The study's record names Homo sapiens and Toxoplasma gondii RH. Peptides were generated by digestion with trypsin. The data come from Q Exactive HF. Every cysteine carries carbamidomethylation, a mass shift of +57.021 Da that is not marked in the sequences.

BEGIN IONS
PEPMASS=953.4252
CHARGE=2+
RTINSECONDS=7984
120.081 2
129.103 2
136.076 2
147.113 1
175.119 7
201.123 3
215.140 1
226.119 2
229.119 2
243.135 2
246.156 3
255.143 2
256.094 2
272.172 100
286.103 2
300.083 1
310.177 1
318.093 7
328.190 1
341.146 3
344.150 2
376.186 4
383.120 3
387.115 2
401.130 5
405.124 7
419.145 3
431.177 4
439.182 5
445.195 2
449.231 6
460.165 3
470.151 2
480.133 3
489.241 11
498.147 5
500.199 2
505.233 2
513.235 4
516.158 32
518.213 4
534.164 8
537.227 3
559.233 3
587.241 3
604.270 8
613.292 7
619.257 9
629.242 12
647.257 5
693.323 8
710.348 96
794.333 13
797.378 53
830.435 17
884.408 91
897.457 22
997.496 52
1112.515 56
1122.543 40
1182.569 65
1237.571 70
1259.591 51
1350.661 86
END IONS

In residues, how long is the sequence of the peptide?
Residue count: 17.

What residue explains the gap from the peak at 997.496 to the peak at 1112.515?
The gap comes to 115.019. The residue that fits is aspartate (D), residue mass 115.027.

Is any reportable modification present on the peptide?
No.

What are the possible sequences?
1) ESSDDLFDLSSPPEDPR, probability 0.99

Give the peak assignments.
120.081 → F immonium
175.119 → y(1)
201.123 → int LS
229.119 → int DL
255.143 → y(2)-NH3
272.172 → y(2)
286.103 → b(3)-H2O
300.083 → int SDD-H2O
318.093 → int SDD
376.186 → int DLF
401.130 → b(4)-H2O
405.124 → int SSDD
419.145 → b(4)
431.177 → int SDDL
439.182 → int PPED
516.158 → b(5)-H2O
534.164 → b(5)
613.292 → y(5)
619.257 → a(6)
629.242 → b(6)-H2O
647.257 → b(6)
693.323 → y(6)-NH3
710.348 → y(6)
794.333 → b(7)
797.378 → y(7)
884.408 → y(8)
997.496 → y(9)
1112.515 → y(10)
1259.591 → y(11)

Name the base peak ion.
The signal at m/z 272.172 corresponds to y(2), namely the last 2 residues (PR), charge 1+.

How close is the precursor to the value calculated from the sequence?
The theoretical m/z is 953.4211, which gives an error of +4.3 ppm.

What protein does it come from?
AP complex subunit beta (BN1205_090420, B9QK09, Toxoplasma gondii), residues 667 to 683.

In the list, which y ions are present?
y1, y2, y5, y6, y7, y8, y9, y10 and y11.